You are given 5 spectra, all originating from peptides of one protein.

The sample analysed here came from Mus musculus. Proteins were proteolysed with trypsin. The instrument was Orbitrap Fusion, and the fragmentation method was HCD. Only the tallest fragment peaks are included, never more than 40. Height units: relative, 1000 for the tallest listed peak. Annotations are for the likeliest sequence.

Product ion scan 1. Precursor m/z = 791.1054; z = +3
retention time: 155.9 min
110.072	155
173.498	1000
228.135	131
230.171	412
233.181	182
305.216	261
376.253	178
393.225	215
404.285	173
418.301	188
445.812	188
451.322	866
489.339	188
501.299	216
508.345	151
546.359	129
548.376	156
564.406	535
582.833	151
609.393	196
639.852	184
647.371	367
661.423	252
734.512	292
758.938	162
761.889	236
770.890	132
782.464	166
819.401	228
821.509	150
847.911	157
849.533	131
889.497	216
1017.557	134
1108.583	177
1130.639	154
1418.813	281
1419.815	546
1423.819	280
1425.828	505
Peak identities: 451.322: y(1) +K(+304.21) | 564.406: y(2) +I | 734.512: y(4) +GI | 849.533: y(5) +N(+0.98) | 501.299: b(6)^2 | 582.833: b(7)^2 +Y | 639.852: b(8)^2 +N | 761.889: b(10)^2 +ED | 819.401: b(11)^2 +N(+0.98) | 847.911: b(12)^2 +G | 305.216: whole tag
Proposed sequence: (+304.21)-RGPC(+57.02)IIYNEDN(+0.98)GIIK(+304.21) [secure]

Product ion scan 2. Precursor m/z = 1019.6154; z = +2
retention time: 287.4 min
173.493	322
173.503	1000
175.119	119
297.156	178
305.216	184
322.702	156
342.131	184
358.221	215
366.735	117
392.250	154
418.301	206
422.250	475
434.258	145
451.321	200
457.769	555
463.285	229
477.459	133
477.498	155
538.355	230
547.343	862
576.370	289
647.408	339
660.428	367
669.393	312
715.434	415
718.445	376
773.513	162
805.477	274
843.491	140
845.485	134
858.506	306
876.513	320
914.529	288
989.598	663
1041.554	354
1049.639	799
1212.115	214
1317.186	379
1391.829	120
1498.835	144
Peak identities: 451.321: y(1) +K(+304.21) | 538.355: y(2) +S | 669.393: y(3) +M | 1049.639: y(7) | 1391.829: y(11) | 392.250: b(1) +(+304.21)-S | 463.285: b(2) +A | 576.370: b(3) +L | 647.408: b(4) +A | 718.445: b(5) +A | 805.477: b(6) +S | 876.513: b(7) +A | 989.598: b(8) +L | 858.506: b(7)-H2O | 305.216: whole tag
Proposed sequence: (+304.21)-SALAASALPALVMSK(+304.21) [secure]

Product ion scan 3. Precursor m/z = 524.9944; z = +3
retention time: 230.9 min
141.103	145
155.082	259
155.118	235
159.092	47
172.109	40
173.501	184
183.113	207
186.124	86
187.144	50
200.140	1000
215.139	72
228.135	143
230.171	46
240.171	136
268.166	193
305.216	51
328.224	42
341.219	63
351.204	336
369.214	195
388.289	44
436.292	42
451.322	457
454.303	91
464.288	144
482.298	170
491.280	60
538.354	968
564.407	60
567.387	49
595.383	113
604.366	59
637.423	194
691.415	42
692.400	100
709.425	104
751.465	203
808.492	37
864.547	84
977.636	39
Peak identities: 451.322: y(1) +K(+304.21) | 538.354: y(2) +S | 637.423: y(3) +V | 751.465: y(4) +N | 864.547: y(5) +L | 977.636: y(6) +L | 228.135: b(2) +NI | 709.425: b(7) | 691.415: b(7)-H2O | 692.400: b(7)-NH3 | 200.140: a(2) | 155.082: internal-PG | 187.144: internal-IT-CO | 215.139: internal-IT | 268.166: internal-IPG | 328.224: internal-ITL | 341.219: internal-LLN | 369.214: internal-PGIT | 482.298: internal-PGITL | 595.383: internal-PGITLL | 305.216: whole tag
Proposed sequence: NIPGITLLNVSK(+304.21) [secure]

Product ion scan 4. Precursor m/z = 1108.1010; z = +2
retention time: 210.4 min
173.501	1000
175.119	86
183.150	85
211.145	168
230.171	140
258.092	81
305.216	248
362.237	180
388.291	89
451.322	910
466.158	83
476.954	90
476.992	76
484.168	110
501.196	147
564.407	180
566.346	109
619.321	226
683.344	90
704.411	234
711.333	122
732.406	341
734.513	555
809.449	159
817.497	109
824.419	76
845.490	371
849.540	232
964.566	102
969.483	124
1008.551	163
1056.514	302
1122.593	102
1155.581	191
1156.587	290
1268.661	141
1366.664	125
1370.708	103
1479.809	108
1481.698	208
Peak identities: 451.322: y(1) +K(+304.21) | 564.407: y(2) +I | 734.513: y(4) +GI | 849.540: y(5) +N(+0.98) | 964.566: y(6) +D | 1370.708: y(9) +YNE | 362.237: b(1) +(+304.21)-G | 619.321: b(3) +PC(+57.02) | 732.406: b(4) +I | 845.490: b(5) +I | 1008.551: b(6) +Y | 1122.593: b(7) +N | 1366.664: b(9) +ED | 1481.698: b(10) +N(+0.98) | 704.411: a(4) | 817.497: a(5) | 258.092: internal-PC(+57.02) | 305.216: whole tag
Proposed sequence: (+304.21)-GPC(+57.02)IIYNEDN(+0.98)GIIK(+304.21) [secure]

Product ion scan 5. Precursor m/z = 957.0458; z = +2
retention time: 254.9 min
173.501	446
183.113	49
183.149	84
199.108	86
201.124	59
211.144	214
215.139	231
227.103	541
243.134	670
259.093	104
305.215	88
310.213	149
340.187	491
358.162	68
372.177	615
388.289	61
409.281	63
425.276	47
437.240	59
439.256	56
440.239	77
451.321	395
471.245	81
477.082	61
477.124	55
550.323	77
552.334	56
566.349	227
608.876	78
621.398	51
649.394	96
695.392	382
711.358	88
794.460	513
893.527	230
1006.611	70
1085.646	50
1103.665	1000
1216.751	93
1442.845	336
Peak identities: 451.321: y(1) +K(+304.21) | 566.349: y(2) +D | 695.392: y(3) +E | 794.460: y(4) +V | 893.527: y(5) +V | 1006.611: y(6) +L | 1103.665: y(7) +P | 552.334: y(7)^2 | 1216.751: y(8) +L | 608.876: y(8)^2 | 1442.845: y(10) +PE | 243.134: b(2) +IE | 372.177: b(3) +E | 471.245: b(4) +V | 1085.646: y(7)-H2O | 215.139: a(2) | 183.149: internal-LP-CO | 199.108: internal-PE-CO | 211.144: internal-LP | 227.103: internal-PE | 259.093: internal-EE | 310.213: internal-PLV | 340.187: internal-PEL | 358.162: internal-EEV | 409.281: internal-PLVV | 437.240: internal-PELP | 439.256: internal-VPEL | 550.323: internal-PELPL | 649.394: internal-PELPLV | 305.215: whole tag
Proposed sequence: IEEVPELPLVVEDK(+304.21) [secure]

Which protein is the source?
Large ribosomal subunit protein uL4 (Rpl4, Q9D8E6).

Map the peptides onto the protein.
SALAASALPALVMSK (126-140), IEEVPELPLVVEDK (144-157), RGPCIIYNEDNGIIK (205-219), GPCIIYNEDNGIIK (206-219), NIPGITLLNVSK (223-234).

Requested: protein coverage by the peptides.
The peptides cover 56 of the 419 residues, i.e. 13%.